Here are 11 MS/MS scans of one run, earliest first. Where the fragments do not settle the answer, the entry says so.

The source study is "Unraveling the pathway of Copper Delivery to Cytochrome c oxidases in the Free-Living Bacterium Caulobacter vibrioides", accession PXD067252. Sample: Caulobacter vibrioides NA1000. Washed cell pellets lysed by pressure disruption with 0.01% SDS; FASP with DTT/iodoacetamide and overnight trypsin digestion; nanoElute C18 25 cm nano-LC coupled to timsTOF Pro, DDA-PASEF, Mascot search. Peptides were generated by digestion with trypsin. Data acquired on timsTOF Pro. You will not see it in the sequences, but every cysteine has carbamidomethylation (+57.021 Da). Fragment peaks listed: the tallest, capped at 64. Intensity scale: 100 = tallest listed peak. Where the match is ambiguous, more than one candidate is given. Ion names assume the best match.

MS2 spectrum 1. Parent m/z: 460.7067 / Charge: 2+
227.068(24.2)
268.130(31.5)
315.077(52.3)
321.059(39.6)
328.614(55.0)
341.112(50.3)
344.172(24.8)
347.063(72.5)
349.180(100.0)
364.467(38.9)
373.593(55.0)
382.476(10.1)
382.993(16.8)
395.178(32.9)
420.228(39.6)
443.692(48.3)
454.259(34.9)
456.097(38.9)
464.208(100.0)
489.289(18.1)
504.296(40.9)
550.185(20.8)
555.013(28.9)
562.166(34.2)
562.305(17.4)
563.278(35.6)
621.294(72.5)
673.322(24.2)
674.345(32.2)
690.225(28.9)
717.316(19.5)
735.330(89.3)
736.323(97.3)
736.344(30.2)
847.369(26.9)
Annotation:
| m/z | ion |
|---|---|
| 736.323 | y(6) |
Call: SPGEIM[Oxidation]DR
Chance of being right: 60%
Alternatives: nothing close

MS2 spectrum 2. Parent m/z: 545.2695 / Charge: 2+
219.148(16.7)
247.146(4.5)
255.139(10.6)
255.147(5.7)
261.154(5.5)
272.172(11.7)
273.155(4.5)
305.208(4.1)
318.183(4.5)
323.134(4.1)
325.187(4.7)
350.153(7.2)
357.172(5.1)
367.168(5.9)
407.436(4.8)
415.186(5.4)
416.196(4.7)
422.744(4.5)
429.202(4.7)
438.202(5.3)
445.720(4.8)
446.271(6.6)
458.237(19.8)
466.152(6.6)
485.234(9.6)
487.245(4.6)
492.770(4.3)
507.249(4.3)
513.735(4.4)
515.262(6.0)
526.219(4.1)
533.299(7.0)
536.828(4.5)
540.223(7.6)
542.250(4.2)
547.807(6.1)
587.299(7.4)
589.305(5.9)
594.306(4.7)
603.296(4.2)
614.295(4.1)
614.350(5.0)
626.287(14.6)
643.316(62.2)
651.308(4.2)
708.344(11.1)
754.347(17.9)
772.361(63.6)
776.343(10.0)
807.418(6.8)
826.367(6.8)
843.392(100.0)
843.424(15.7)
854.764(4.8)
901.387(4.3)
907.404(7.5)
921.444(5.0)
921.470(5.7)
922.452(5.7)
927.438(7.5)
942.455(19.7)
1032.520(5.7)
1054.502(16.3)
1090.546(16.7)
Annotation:
| m/z | ion |
|---|---|
| 272.172 | y(2) |
| 458.237 | y(4) |
| 643.316 | y(6) |
| 772.361 | y(7) |
| 843.392 | y(8) |
| 942.455 | y(9) |
| 247.146 | b(2) |
| 318.183 | b(3) |
| 255.147 | y(2)-NH3 |
| 626.287 | y(6)-NH3 |
| 754.347 | y(7)-H2O |
| 826.367 | y(8)-NH3 |
| 614.295 | b(6)-H2O |
| 219.148 | a(2) |
Call: FVAEGQGEPR
Chance of being right: 99%
Alternatives: nothing close
Calculated monoisotopic mass: 1088.5251 Da
Protein match: Ribonuclease, CafA family (CCNA_02426, A0A0H3C9R2)

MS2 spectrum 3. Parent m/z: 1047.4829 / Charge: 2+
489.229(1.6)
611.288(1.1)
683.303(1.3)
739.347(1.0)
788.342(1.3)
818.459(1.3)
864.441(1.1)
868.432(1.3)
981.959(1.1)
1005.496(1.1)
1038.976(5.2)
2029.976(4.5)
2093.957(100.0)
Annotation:
| m/z | ion |
|---|---|
| 868.432 | y(7) |
| 1005.496 | y(8) |
| 1038.976 | precursor-NH3++ |
| 2093.957 | precursor |
Call: STATSSTTSQHHIM[Oxidation]GVYNR
Chance of being right: 60%
Alternatives: nothing close

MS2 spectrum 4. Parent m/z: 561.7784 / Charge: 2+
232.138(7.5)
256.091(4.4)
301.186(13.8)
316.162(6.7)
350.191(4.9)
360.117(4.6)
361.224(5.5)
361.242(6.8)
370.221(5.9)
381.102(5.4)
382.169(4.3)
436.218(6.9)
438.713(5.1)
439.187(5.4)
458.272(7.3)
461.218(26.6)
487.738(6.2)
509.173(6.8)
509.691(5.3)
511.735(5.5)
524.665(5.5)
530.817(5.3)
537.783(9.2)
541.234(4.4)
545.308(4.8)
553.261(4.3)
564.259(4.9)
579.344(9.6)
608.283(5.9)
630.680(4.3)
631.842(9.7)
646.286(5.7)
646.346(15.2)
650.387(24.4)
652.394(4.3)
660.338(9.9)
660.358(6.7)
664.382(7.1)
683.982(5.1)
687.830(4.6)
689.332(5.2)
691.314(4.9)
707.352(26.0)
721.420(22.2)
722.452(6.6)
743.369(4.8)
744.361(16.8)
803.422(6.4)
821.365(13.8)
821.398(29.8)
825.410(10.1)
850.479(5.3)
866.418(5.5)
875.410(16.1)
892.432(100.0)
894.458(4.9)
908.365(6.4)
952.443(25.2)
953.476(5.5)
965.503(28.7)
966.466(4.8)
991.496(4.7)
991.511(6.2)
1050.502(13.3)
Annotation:
| m/z | ion |
|---|---|
| 301.186 | y(3) |
| 461.218 | y(4) |
| 707.352 | y(6) |
| 821.398 | y(7) |
| 892.432 | y(8) |
| 991.496 | y(9) |
| 875.410 | y(8)-NH3 |
| 487.738 | y(9)-NH3++ |
| 553.261 | precursor-NH3++ |
Call: MVANFVCGPK
Chance of being right: 90%
Alternatives: nothing close
Calculated monoisotopic mass: 1121.5362 Da
Protein match: Cytochrome P450 (CCNA_02579, A0A0H3CA52)
Further peaks fit a co-eluting peptide: SADEAAFATLK, charge 2, m/z 562.28; its peaks: y(3) 361.242, y(5) 579.344, y(6) 650.387, y(7) 721.420

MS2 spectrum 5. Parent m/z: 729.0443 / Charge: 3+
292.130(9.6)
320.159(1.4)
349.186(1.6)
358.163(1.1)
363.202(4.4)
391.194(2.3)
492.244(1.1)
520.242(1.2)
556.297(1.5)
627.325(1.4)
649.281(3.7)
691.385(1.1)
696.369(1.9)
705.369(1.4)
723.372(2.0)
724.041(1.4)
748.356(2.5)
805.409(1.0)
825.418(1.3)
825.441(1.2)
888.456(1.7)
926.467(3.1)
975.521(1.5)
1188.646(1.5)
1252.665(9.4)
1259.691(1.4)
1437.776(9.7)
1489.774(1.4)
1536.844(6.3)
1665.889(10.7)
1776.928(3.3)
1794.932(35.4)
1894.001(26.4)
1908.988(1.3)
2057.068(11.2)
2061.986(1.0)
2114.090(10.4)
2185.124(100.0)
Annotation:
| m/z | ion |
|---|---|
| 349.186 | y(3) |
| 696.369 | y(6) |
| 825.418 | y(7) |
| 926.467 | y(8) |
| 1252.665 | y(11) |
| 1437.776 | y(13) |
| 1536.844 | y(14) |
| 1665.889 | y(15) |
| 1794.932 | y(16) |
| 1894.001 | y(17) |
| 2057.068 | y(18) |
| 2114.090 | y(19) |
| 705.369 | y(19)+++ |
| 292.130 | b(3) |
| 391.194 | b(4) |
| 520.242 | b(5) |
| 649.281 | b(6) |
| 748.356 | b(7) |
| 1489.774 | b(14) |
| 1776.928 | y(16)-H2O |
| 363.202 | a(4) |
| 492.244 | a(5) |
| 723.372 | precursor-NH3+++ |
| 2185.124 | precursor |
| 320.159 | GYV internal |
| 358.163 | VEE internal |
Call: AGYVEEVGKPTKTETFVAMK
Chance of being right: 99%
Alternatives: nothing close
Calculated monoisotopic mass: 2184.1137 Da
Protein match: Glucose-6-phosphate 1-dehydrogenase (zwf, A0A0H3C940)

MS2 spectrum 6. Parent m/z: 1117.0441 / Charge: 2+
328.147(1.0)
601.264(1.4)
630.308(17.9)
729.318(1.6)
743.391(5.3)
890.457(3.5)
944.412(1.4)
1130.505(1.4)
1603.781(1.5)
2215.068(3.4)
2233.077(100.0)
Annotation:
| m/z | ion |
|---|---|
| 630.308 | y(6) |
| 743.391 | y(7) |
| 890.457 | y(8) |
| 328.147 | b(3) |
| 601.264 | b(5) |
| 729.318 | b(6) |
| 944.412 | b(8) |
| 1130.505 | b(10) |
| 1603.781 | b(14) |
| 2233.077 | precursor |
Call: TPEICQSQSVNVFLPGDVDK
Chance of being right: 90%
Alternatives: nothing close
Calculated monoisotopic mass: 2232.0732 Da
Protein match: Ribonucleoside-diphosphate reductase (CCNA_03607, A0A0H3CC10)

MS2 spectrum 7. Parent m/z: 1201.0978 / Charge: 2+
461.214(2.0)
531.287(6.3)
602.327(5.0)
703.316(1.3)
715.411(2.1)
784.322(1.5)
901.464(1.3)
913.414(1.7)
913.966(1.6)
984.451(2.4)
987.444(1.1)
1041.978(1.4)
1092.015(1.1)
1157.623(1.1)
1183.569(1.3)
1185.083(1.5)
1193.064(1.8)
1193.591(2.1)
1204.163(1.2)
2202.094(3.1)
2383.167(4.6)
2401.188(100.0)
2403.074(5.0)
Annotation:
| m/z | ion |
|---|---|
| 531.287 | y(5) |
| 602.327 | y(6) |
| 715.411 | y(7) |
| 1157.623 | y(12) |
| 913.966 | y(20)++ |
| 2202.094 | y(23) |
| 461.214 | b(4) |
| 703.316 | b(7) |
| 913.414 | b(9)-NH3 |
| 984.451 | b(10)-NH3 |
| 2401.188 | precursor |
Call: QANFNGANLAGADLSGANLAGADLR
Chance of being right: 90%
Alternatives: nothing close
Calculated monoisotopic mass: 2400.1782 Da
Protein match: Pentapeptide repeat protein (CCNA_02343, A0A0H3C8U2)

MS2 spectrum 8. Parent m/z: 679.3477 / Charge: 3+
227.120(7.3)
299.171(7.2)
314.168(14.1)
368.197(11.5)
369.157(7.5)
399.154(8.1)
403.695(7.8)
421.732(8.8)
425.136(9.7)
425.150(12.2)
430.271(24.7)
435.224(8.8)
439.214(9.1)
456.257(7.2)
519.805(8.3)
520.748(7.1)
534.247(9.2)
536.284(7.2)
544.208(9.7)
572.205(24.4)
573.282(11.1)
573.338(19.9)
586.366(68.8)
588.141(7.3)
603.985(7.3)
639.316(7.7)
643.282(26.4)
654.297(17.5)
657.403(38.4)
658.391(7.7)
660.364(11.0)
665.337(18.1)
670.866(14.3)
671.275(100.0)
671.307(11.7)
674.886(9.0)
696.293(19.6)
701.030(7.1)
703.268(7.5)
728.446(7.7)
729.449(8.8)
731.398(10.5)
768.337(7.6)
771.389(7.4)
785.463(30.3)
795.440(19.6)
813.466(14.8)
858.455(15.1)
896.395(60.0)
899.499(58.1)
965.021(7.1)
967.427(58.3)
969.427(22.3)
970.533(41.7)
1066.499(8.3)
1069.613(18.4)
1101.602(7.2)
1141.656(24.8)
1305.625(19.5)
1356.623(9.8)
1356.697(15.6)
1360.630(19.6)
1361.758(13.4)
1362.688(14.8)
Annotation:
| m/z | ion |
|---|---|
| 430.271 | y(4) |
| 586.366 | y(6) |
| 657.403 | y(7) |
| 728.446 | y(8) |
| 785.463 | y(9) |
| 899.499 | y(10) |
| 970.533 | y(11) |
| 1069.613 | y(12) |
| 425.136 | b(4) |
| 572.205 | b(5) |
| 671.275 | b(6) |
| 768.337 | b(7) |
| 896.395 | b(8) |
| 967.427 | b(9) |
| 1066.499 | b(10) |
| 643.282 | a(6) |
| 299.171 | QAV internal |
Call: DGHDFVPQAVANGAAGVLAAR
Chance of being right: 99%
Alternatives: nothing close
Calculated monoisotopic mass: 2035.0235 Da
Protein match: UDP-N-acetylmuramoyl-tripeptide--D-alanyl-D-alanine ligase (murF, A0A0H3C9K8)

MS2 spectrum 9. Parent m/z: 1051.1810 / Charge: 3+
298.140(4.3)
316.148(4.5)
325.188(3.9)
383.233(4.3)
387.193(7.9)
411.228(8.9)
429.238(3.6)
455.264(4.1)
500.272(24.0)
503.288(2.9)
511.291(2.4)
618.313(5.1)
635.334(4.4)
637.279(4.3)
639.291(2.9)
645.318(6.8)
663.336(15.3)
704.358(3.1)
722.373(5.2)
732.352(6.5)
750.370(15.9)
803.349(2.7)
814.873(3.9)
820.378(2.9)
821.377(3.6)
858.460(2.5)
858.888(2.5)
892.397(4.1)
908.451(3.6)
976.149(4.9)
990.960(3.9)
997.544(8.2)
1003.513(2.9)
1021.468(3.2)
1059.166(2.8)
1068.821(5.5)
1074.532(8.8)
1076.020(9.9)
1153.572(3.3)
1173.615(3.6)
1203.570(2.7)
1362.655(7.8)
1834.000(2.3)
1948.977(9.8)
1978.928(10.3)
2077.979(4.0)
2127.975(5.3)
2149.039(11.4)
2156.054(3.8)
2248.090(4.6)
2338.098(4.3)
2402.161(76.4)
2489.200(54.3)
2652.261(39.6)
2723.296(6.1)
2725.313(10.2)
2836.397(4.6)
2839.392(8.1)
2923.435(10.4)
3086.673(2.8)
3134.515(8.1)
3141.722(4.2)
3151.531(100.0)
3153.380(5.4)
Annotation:
| m/z | ion |
|---|---|
| 1978.928 | y(18) |
| 2077.979 | y(19) |
| 2149.039 | y(20) |
| 2248.090 | y(21) |
| 2402.161 | y(23) |
| 2489.200 | y(24) |
| 2652.261 | y(25) |
| 2723.296 | y(26) |
| 2836.397 | y(27) |
| 2923.435 | y(28) |
| 316.148 | b(3) |
| 429.238 | b(4) |
| 500.272 | b(5) |
| 663.336 | b(6) |
| 750.370 | b(7) |
| 1003.513 | b(10) |
| 1074.532 | b(11) |
| 1173.615 | b(12) |
| 814.873 | y(15)-NH3++ |
| 298.140 | b(3)-H2O |
| 411.228 | b(4)-H2O |
| 645.318 | b(6)-H2O |
| 732.352 | b(7)-H2O |
| 722.373 | a(7) |
| 3151.531 | precursor |
| 325.188 | PGVA internal |
Call: DLSLAYSPGVAVPVHAIAADPDMAYEYTSK
Chance of being right: 90%
Alternatives: nothing close
Calculated monoisotopic mass: 3150.5220 Da
Protein match: NADP-dependent malic enzyme (CCNA_03663, A0A0H3CFK2)

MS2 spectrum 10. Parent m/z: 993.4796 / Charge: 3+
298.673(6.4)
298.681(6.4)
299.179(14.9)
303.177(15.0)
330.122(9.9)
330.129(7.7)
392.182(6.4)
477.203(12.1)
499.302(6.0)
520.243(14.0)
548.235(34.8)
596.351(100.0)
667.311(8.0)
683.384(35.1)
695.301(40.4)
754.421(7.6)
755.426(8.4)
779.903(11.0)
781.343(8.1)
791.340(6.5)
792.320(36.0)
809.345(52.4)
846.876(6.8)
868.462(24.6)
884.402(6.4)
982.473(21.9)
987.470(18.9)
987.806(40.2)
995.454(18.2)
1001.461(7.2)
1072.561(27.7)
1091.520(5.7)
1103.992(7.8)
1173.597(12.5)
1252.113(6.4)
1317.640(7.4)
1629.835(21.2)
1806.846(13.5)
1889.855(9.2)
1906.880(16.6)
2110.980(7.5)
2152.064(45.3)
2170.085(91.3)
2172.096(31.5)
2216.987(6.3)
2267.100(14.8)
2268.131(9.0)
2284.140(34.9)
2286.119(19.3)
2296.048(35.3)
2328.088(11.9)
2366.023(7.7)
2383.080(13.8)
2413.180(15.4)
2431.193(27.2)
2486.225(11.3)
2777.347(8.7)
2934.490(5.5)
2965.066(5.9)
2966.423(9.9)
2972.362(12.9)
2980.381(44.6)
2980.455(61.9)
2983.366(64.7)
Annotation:
| m/z | ion |
|---|---|
| 303.177 | y(3) |
| 499.302 | y(5) |
| 596.351 | y(6) |
| 298.681 | y(6)++ |
| 683.384 | y(7) |
| 754.421 | y(8) |
| 868.462 | y(9) |
| 1072.561 | y(11) |
| 1173.597 | y(12) |
| 779.903 | y(16)++ |
| 1629.835 | y(17) |
| 2170.085 | y(22) |
| 2284.140 | y(23) |
| 2431.193 | y(24) |
| 330.129 | b(3) |
| 477.203 | b(4) |
| 548.235 | b(5) |
| 695.301 | b(6) |
| 809.345 | b(7) |
| 1906.880 | b(18) |
| 2110.980 | b(20) |
| 2296.048 | b(22) |
| 2383.080 | b(23) |
| 2152.064 | y(22)-H2O |
| 2267.100 | y(23)-NH3 |
| 2413.180 | y(24)-H2O |
| 791.340 | b(7)-H2O |
| 792.320 | b(7)-NH3 |
| 1889.855 | b(18)-NH3 |
| 520.243 | a(5) |
| 667.311 | a(6) |
| 987.470 | precursor-H2O+++ |
| 987.806 | precursor-NH3+++ |
Call: AEEFAFNPSQDLATGNLTGFNASPPVAGR
Chance of being right: 99%
Alternatives: nothing close
Calculated monoisotopic mass: 2977.4206 Da
Protein match: TonB-dependent receptor (CCNA_02910, A0A0H3CBS1)

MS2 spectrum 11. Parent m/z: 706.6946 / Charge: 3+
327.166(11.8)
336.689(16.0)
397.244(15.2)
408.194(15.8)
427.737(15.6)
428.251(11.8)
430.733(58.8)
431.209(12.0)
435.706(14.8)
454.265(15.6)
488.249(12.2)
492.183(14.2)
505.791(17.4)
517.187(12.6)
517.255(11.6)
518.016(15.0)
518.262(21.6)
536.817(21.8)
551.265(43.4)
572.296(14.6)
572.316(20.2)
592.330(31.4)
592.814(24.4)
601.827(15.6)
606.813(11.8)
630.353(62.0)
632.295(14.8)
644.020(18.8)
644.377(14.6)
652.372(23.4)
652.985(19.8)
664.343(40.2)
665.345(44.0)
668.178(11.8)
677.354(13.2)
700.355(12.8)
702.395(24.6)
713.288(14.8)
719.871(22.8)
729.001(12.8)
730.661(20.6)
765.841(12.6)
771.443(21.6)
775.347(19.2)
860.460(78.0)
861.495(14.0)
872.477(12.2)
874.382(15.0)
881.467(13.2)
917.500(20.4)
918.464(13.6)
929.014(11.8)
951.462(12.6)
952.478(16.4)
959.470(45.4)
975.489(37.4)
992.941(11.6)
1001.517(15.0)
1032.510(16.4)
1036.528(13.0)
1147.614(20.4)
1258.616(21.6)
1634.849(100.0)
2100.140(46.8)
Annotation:
| m/z | ion |
|---|---|
| 551.265 | y(5) |
| 664.343 | y(6) |
| 860.460 | y(8) |
| 430.733 | y(8)++ |
| 975.489 | y(9) |
| 488.249 | y(9)++ |
| 518.262 | b(4) |
| 775.347 | b(6) |
| 959.470 | b(8) |
| 572.296 | b(10)++ |
| 1258.616 | b(11) |
| 606.813 | y(12)-H2O++ |
| 454.265 | b(4)-CH4SO |
| 435.706 | b(7)-H2O++ |
| 397.244 | PVIS internal |
Call: KLEM[Oxidation]PCIAALDPVISAMSR
Chance of being right: 90%
Alternatives: nothing close
Calculated monoisotopic mass: 2117.0683 Da
Protein match: Putative pyruvate, phosphate dikinase regulatory protein (CC_0001, Q9AC59)